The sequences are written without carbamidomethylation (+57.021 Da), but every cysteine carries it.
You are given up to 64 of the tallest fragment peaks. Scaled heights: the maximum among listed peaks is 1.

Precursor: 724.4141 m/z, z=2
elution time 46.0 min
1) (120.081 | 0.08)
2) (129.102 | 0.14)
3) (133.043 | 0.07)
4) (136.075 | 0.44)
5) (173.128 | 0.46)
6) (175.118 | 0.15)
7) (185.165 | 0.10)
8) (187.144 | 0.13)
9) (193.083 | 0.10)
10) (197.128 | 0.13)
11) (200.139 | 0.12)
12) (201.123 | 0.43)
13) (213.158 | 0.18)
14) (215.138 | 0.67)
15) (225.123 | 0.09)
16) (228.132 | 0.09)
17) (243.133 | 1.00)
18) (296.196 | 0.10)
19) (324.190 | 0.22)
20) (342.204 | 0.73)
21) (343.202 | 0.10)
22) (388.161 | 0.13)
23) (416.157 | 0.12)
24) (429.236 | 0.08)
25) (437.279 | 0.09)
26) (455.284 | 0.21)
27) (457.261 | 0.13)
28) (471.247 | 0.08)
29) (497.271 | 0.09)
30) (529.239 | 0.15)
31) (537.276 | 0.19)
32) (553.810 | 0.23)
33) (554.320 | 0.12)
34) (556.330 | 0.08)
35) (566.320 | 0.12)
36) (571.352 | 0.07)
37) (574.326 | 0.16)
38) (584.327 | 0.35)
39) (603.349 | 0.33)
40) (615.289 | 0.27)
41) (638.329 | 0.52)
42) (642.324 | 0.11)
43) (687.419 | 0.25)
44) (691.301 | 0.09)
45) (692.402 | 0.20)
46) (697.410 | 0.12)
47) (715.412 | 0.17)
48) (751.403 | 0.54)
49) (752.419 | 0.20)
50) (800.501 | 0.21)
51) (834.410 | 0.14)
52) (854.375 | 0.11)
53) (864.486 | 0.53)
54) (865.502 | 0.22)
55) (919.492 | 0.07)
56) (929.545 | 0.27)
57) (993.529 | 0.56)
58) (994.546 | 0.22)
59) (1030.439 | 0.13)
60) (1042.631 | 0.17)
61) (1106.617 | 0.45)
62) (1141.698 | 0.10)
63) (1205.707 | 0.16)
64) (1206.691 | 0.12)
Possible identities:
1. EIVLEILTSM(+15.99)KR - secure
PTMs: oxidation on M10 | Molecular formula: C63H114N16O20S | Theoretical neutral mass: 1446.8116 Da | Precursor error: +1.4 ppm | Explained intensity: 58% | Protein: Delta-aminolevulinic acid dehydratase (hemB, P30950) | Position in protein: 293-304 | Measured neutral mass: 1446.814 Da
Identified fragments: 175.118 [y1] | 185.165 [internal IV-CO] | 213.158 [internal IV] | 215.138 [a2] | 225.123 [b2-H2O] | 243.133 [b2] | 324.190 [b3-H2O] | 342.204 [b3] | 437.279 [b4-H2O] | 455.284 [b4] | 457.261 [internal EILT] | 497.271 [y8(2+)] | 537.276 [y4] | 553.810 [y9(2+)] | 556.330 [a5] | 566.320 [b5-H2O] | 571.352 [y10-CH4SO(2+)] | 574.326 [y5-CH4SO] | 584.327 [b5] | 603.349 [y10(2+)] | 638.329 [y5] | 697.410 [b6] | 715.412 [parent-H2O(2+)] | 751.403 [y6] | 864.486 [y7] | 993.529 [y8] | 1106.617 [y9] | 1205.707 [y10]

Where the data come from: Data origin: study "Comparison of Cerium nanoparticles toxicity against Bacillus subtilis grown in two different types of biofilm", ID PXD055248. Biological source: Bacillus subtilis. Conditions of this sample: strain: NCIB3610. The peptides come from proteins digested with trypsin. Analysis was carried out on Q Exactive.